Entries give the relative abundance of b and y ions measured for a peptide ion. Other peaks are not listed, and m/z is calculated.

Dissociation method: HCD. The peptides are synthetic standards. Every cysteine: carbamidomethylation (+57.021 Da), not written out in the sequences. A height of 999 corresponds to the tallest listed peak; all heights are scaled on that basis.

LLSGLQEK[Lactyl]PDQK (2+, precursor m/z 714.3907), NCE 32
147.113	110	y1
227.175	467	b2
275.171	258	y2
314.207	127	b3
371.229	153	b4
390.198	55	y3
408.709	7	y6 2+
472.738	43	y7 2+
484.313	44	b5
487.251	999	y4
529.280	34	y8 2+
612.372	14	b6
657.849	21	y11 2+
687.367	293	y5
741.414	14	b7
816.410	212	y6
941.530	30	b8
944.468	265	y7
1038.583	5	b9
1057.552	76	y8
1114.574	131	y9
1201.606	442	y10
1314.690	28	y11

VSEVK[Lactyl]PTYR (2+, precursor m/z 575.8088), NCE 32
175.119	87	y1
187.108	171	b2
268.645	8	y4 2+
316.150	211	b3
338.182	28	y2
368.703	79	y5 2+
415.219	82	b4
418.237	69	y6 2+
439.230	14	y3
482.759	2	y7 2+
536.283	999	y4
615.335	11	b5
736.399	529	y5
835.467	315	y6
964.510	229	y7
1051.542	249	y8

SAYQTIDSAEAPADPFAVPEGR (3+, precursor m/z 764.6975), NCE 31
159.076	206	b2
175.119	259	y1
181.095	119	y3 2+
229.622	77	y4 2+
232.140	236	y2
279.156	39	y5 2+
322.140	83	b3
361.183	54	y3
436.735	196	y8 2+
450.198	49	b4
458.236	999	y4
494.248	72	y9 2+
529.767	12	y10 2+
551.246	90	b5
557.304	248	y5
578.293	201	y11 2+
613.812	41	y12 2+
628.341	375	y6
664.330	178	b6
757.368	104	y15 2+
775.410	284	y7
779.357	70	b7
871.423	10	y17 2+
872.462	833	y8
937.426	24	b9
987.489	122	y9
1058.526	78	y10
1066.469	77	b10
1137.506	17	b11
1155.579	318	y11
1226.616	55	y12
1355.659	47	y13
1420.623	2	b14
1426.696	5	y14

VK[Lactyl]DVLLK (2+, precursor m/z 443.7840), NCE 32
147.113	817	y1
260.197	360	y2
294.192	14	y5 2+
300.192	387	b2
373.281	118	y3
394.250	31	y6 2+
415.219	342	b3
472.349	216	y4
514.287	230	b4
587.376	999	y5
627.371	197	b5
787.492	886	y6

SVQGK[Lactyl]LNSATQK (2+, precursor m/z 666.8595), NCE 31
147.113	313	y1
187.108	680	b2
275.171	164	y2
315.166	336	b3
343.198	2	b6 2+
372.188	126	b4
376.219	305	y3
381.211	17	y7 2+
447.256	210	y4
479.254	5	b9 2+
481.269	83	y8 2+
534.288	346	y5
572.304	73	b5
573.809	150	y10 2+
648.331	746	y6
685.388	9	b6
761.415	797	y7
799.431	2	b7
886.463	10	b8
957.500	28	b9
961.531	150	y8
1018.553	999	y9
1146.611	355	y10